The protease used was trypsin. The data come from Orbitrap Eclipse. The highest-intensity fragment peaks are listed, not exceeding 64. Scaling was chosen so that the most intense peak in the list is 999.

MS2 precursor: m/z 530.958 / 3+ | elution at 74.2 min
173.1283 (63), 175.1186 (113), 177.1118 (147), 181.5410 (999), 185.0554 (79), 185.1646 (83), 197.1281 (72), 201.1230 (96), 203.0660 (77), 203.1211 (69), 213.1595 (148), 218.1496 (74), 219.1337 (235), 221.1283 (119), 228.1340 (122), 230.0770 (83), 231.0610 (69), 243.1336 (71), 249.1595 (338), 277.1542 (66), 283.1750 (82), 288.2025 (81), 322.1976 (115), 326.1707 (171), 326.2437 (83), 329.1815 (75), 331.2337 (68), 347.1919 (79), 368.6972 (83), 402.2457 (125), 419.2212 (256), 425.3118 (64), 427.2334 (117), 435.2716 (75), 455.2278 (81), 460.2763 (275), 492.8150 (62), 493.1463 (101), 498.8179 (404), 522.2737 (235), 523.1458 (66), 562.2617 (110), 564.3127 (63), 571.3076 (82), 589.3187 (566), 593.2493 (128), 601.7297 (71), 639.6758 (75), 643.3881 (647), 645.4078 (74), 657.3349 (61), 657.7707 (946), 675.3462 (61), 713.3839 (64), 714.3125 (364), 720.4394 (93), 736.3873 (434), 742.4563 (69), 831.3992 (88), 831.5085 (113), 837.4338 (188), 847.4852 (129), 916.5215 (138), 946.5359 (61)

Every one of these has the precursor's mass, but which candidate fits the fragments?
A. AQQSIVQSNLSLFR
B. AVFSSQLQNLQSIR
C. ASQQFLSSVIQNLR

Select C (ASQQFLSSVIQNLR).

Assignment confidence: 99%
Identified fragments: 175.12 y1, 288.20 y2, 402.25 y3, 643.39 y5, 322.20 y5^2+, 742.46 y6, 916.52 y8, 562.26 b5, 675.35 b6, 657.33 b6-H2O, 831.40 b8-H2O